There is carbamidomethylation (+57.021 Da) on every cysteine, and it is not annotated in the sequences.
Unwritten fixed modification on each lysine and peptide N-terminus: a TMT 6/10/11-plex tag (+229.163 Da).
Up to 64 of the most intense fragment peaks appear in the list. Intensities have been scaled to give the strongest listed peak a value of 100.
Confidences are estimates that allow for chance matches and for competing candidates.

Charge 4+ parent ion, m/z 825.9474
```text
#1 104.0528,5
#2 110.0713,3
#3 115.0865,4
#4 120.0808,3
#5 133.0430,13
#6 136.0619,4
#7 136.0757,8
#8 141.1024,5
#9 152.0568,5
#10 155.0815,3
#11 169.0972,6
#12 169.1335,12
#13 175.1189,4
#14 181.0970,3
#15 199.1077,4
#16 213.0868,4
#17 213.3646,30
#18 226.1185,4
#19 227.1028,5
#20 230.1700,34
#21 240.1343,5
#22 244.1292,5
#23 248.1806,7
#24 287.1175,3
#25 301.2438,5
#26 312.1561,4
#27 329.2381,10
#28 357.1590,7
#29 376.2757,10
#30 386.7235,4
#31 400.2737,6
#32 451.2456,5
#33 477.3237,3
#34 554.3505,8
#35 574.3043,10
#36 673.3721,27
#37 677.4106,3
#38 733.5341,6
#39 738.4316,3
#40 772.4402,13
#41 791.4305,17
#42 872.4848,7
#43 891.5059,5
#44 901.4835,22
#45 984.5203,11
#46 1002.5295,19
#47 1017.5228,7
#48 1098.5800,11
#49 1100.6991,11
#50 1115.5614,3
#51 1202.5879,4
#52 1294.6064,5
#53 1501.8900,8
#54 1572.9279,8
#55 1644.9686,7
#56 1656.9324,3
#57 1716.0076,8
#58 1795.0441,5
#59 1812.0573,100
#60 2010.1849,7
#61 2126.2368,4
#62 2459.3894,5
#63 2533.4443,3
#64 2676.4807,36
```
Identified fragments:
| m/z | ion |
|---|---|
| 376.2757 | y1 |
| 733.5341 | y2 |
| 1100.6991 | y5 |
| 1501.8900 | y9 |
| 1572.9279 | y10 |
| 1812.0573 | y13 |
| 574.3043 | b3 |
| 673.3721 | b4 |
| 772.4402 | b5 |
| 901.4835 | b6 |
| 1002.5295 | b7 |
| 1795.0441 | y13-NH3 |
| 984.5203 | b7-H2O |
| 1115.5614 | b8-H2O |
| 141.1024 | int. PA-CO |
| 169.0972 | int. PA |
| 226.1185 | int. AAT-H2O |
| 240.1343 | int. PAA |
| 244.1292 | int. AAT |
| 357.1590 | int. CPV |
| 104.0528 | imm M |
| 110.0713 | imm H |
| 133.0430 | imm C(cam) |
| 230.1700 | whole tag |
Sequence: SQEVVETMCPVPAAATSNVHMVKK
Probability correct: 0.90
Precursor error: -1.3 ppm
Intensity explained: 55%
Bond coverage: 11 of 23
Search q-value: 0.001
Protein's organism: Homo sapiens

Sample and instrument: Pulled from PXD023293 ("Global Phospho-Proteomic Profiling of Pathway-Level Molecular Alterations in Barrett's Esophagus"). Organism of origin: Homo sapiens. Conditions of this sample: material: esophageal biopsy; multiplexed: Barrett's esophagus, paired adjacent normal and non-Barrett's control biopsies. The enzyme used for digestion was trypsin. MS used: Q Exactive HF-X. The software merged each recognised isotope cluster into one peak at charge 1.